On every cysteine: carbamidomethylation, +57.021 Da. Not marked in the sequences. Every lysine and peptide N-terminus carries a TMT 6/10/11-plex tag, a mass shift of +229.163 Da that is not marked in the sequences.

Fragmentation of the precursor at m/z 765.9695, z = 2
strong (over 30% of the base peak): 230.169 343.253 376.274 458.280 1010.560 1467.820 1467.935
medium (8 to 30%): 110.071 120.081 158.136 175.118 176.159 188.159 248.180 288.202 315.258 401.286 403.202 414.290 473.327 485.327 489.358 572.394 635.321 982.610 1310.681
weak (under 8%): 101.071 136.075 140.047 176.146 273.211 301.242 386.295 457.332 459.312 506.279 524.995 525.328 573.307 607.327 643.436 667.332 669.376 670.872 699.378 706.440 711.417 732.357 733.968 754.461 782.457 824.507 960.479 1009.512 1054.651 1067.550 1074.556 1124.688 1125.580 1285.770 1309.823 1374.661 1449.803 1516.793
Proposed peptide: IAAPEIAM[+15.9949]IK
Certainty: 99%
Other candidates: none close
Mods: oxidation on M8; Chemical formula: C64[13C]8H125N13[15N]2O18S; Calculated monoisotopic mass: 1529.9257 Da; Intensity explained: 34%; Bond coverage: 7 of 9; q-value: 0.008; Protein match: Acyl-CoA dehydrogenase family member 10 (NEMVEDRAFT_v1g102677, A7S305); Location: 948-957; Organism: Nematostella vectensis
Explained peaks:
whole tag 230.169
a_1 315.258
b_1 343.253
y_1 376.274
a_2 386.295
b_2 414.290
a_3 457.332
b_3 485.327
y_2 489.358
y_3-CH4SO 572.394
y_4-CH4SO 643.436
b_5 711.417
precursor-CH4SO++ 733.968
b_6 824.507
y_7-CH4SO 982.610
y_9-CH4SO 1124.688

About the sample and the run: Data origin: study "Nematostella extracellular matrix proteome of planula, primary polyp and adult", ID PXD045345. The specimen is from Nematostella vectensis. Sample details: material: decellularized mesoglea (extracellular matrix). Proteolysis was carried out with trypsin. Data acquired on Q Exactive.